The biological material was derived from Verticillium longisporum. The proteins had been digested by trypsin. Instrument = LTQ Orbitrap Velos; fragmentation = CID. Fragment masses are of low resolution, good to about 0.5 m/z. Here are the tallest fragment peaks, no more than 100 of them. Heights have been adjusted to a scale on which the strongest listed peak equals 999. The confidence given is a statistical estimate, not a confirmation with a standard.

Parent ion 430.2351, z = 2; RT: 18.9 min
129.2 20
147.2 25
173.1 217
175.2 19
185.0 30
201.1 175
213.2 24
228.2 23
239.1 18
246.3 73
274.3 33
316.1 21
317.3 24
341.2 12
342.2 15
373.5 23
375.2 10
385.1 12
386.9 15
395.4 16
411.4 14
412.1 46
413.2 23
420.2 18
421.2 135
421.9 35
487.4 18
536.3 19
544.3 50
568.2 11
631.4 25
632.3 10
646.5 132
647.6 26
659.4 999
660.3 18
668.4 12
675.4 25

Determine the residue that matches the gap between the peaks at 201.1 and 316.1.
With a residue mass of 115.0, aspartate (D) matches the gap of 115.0.

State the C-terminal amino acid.
Arginine, i.e. R.

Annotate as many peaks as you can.
173.1: a(2)
201.1: b(2)
274.3: y(2)
316.1: b(3)
421.2: p-H2O 2+
544.3: y(5)
659.4: y(6)
660.3: y(6) M+1

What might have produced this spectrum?
SIDGNVVR (0.99)

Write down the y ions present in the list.
y2, y5 and y6.